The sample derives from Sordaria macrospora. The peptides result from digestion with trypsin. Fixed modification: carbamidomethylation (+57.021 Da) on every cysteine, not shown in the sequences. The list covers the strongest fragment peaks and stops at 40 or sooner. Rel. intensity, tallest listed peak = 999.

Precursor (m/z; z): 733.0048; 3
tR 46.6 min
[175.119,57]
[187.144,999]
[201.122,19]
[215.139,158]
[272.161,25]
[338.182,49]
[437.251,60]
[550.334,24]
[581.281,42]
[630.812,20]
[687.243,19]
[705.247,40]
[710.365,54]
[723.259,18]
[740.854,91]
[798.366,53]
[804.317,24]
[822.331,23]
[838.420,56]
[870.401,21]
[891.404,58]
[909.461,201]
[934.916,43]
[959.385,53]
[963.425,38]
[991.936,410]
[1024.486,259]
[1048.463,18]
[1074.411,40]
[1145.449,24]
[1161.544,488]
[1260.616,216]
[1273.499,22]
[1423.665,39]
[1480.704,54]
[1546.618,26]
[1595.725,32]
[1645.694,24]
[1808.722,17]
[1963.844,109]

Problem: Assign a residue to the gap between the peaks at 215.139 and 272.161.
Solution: The difference is 57.022, which corresponds to glycine (G), residue mass 57.021.

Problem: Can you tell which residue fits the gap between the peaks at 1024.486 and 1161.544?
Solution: Difference 137.058, in line with histidine (H) (residue mass 137.059).

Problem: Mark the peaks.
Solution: a2 187.144, y9 1161.544, y18++ 991.936, y8 1024.486, y10 1260.616, y7 909.461, b2 215.139, y12++ 740.854, y3 437.251, y15++ 891.404, y1 175.119, y6 838.420, y12 1480.704, y5 710.365, y13++ 798.366, y2 338.182, y16++ 934.916, y9++ 581.281, y17++ 963.425, y13 1595.725, b3 272.161, y4 550.334, y10++ 630.812

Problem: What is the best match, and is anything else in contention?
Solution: TLGGSGEDGYVHDAQCIVYR
ID confidence: 99%

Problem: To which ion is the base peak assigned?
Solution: m/z 187.144: a2, the first 2 residues (TL), charge 1+, minus CO.